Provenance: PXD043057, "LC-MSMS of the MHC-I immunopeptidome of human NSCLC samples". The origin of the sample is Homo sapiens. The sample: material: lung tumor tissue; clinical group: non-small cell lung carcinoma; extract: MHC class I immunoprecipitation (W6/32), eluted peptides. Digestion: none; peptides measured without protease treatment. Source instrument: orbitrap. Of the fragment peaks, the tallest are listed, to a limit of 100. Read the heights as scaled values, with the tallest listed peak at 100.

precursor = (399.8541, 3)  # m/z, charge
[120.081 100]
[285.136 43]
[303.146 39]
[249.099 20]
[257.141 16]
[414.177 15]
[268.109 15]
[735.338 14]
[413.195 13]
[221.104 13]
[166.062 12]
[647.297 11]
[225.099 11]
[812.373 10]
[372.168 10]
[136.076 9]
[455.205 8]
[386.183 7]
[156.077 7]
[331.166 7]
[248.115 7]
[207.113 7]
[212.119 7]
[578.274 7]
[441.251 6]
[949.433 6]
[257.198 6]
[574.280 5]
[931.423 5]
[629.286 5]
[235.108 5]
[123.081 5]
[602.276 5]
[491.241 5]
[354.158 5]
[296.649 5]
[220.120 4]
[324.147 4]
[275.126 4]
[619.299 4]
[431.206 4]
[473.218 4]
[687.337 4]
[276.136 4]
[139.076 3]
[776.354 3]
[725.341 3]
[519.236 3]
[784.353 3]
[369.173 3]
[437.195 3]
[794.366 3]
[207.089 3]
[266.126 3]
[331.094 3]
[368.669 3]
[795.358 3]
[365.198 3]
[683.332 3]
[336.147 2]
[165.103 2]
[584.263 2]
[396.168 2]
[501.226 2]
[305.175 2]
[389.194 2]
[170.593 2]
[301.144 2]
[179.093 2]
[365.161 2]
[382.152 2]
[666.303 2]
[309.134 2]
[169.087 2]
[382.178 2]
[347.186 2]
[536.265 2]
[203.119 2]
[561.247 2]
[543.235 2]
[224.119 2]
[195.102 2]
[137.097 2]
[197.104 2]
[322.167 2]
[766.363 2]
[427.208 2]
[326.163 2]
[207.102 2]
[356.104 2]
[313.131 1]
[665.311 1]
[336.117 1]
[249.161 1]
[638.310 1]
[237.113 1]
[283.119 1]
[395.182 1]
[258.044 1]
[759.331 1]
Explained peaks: 303.146 y2 +HF, 431.206 y3 +Q, 578.274 y4 +F, 725.341 y5 +F, 812.373 y6 +S, 949.433 y7 +H, 386.183 b3 +TFH, 473.218 b4 +S, 237.113 b4++, 285.136 y2-H2O, 413.195 y3-H2O, 414.177 y3-NH3, 561.247 y4-NH3, 794.366 y6-H2O, 795.358 y6-NH3, 931.423 y7-H2O, 455.205 b4-H2O, 602.276 b5-H2O, 354.158 int(FHS-H2O), 372.168 int(FHS), 382.178 int(SFF), 519.236 int(FHSF), 120.081 F immonium
ID: TFHSFFQHF
Conf.: 0.99
Modified residues: none
Elemental formula: C60H72N14O13
Error: +0.1 ppm
Intensity explained: 48%
Backbone bonds with an ion: 6 of 8
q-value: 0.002
Protein match: Telomeric repeat-binding factor 1 (TERF1, P54274)
Residues: 223-231
Protein's organism: Homo sapiens
Observed mass: 1196.540 Da